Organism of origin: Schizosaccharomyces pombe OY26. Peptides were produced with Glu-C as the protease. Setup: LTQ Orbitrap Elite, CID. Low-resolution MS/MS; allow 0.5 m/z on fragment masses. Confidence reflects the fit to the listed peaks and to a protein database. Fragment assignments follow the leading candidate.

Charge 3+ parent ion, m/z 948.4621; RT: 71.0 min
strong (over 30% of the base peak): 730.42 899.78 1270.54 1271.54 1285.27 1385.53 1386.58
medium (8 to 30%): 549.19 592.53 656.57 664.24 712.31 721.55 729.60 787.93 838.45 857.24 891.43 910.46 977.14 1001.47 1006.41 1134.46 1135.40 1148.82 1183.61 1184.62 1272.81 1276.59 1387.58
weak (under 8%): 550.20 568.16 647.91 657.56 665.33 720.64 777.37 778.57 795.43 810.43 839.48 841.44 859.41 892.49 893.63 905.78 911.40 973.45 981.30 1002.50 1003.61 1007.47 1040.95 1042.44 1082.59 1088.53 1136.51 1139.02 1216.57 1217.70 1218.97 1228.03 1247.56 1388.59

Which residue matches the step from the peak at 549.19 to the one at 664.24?
Observed difference: 115.05. Matching residue: aspartate (D). Residue mass: 115.03.

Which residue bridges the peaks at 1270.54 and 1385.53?
The spacing of 114.99 matches aspartate (D), whose residue mass is 115.03.

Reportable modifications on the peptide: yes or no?
No.

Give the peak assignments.
y5 (549.19) | y6 +D (664.24) | y8 +KV (891.43) | y9 +D (1006.41) | y10 +K (1134.46) | y11 +L (1247.56) | b7 (841.44) | b9 +NS (1042.44) | b11 +LD (1270.54) | b12 +D (1385.53) | b17^2+ (977.14) | b18^2+ +K (1040.95) | b21^2+ +VDA (1183.61) | b24^3+ +SDK (899.78) | b16-18^2+ (910.46) | b20-18^2+ (1139.02) | y8 iso1 (892.49) | y9 iso1 (1007.47) | b11 iso1 (1271.54) | b12 iso1 (1386.58)

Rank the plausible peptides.
SYAYSLRNSLDDPNLKDKVDASDKE
Certainty: 99%
Not ruled out: none

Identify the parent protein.
Probable heat shock protein ssa1 (ssa1, Q10265), residues 542 to 566 (shared; other genes: 1).

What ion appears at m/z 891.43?
m/z 891.43 is labelled y8, which refers to the last 8 residues (KVDASDKE), charge 1+.